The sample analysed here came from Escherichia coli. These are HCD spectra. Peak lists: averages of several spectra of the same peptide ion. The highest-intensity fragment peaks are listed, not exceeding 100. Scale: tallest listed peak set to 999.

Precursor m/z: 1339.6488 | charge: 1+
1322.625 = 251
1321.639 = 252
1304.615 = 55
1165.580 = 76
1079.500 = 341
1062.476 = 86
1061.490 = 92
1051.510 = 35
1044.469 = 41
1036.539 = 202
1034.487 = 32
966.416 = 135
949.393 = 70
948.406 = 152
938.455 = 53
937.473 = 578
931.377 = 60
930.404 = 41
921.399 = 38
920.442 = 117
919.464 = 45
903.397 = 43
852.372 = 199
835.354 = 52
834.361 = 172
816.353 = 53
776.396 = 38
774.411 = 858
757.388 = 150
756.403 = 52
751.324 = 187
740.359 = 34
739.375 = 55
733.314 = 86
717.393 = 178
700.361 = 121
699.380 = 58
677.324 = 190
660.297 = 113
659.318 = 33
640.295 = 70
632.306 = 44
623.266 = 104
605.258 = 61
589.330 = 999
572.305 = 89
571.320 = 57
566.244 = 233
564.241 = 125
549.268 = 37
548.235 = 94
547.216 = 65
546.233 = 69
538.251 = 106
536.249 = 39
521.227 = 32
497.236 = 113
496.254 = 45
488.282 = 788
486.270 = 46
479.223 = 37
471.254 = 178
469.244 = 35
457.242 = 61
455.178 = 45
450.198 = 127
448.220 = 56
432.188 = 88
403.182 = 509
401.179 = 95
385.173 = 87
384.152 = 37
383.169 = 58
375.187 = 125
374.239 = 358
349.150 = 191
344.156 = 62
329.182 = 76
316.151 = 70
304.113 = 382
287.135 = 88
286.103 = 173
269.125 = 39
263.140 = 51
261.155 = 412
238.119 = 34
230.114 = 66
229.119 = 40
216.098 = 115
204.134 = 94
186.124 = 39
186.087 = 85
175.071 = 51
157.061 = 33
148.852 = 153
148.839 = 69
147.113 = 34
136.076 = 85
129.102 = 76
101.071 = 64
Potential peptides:
* SSEVYGQTNIGGK: almost certain
Monoisotopic mass: 1338.6416 Da | Explained intensity: 80% | Cleavages seen: 11 of 12 | Source protein: Glycerol kinase (glpK, P0A6F3) | Residues whose order the peaks leave open: none
Annotation: Q immonium 101.071, y1-H2O 129.102, Y immonium 136.076, y1 147.113, b2 175.071, GQ internal 186.087, y2-H2O 186.124, y2 204.134, TN internal 216.098, EV internal 229.119, QT internal 230.114, y3 261.155, VY internal 263.140, GQT-H2O internal 269.125, GQT internal 287.135, b3 304.113, SEV internal 316.151, TNI internal 329.182, QTN internal 344.156, YGQ internal 349.150, y4 374.239, a4 375.187, GQTN internal 401.179, b4 403.182, VYGQ internal 448.220, YGQT internal 450.198, QTNI internal 457.242, y5 488.282, a5 538.251, b5 566.244, y6-H2O 571.320, y6-NH3 572.305, y6 589.330, b6-H2O 605.258, b6 623.266, y7-H2O 699.380, y7-NH3 700.361, y7 717.393, b7-H2O 733.314, b7 751.324, y8-H2O 756.403, y8-NH3 757.388, y8 774.411, b8-H2O 834.361, b8-NH3 835.354, b8 852.372, y9-H2O 919.464, y9-NH3 920.442, y9 937.473, b9-H2O 948.406, b9-NH3 949.393, b9 966.416, y10 1036.539, a10 1051.510, b10-H2O 1061.490, b10-NH3 1062.476, b10 1079.500, y11 1165.580, prec-H2O 1321.639, prec-NH3 1322.625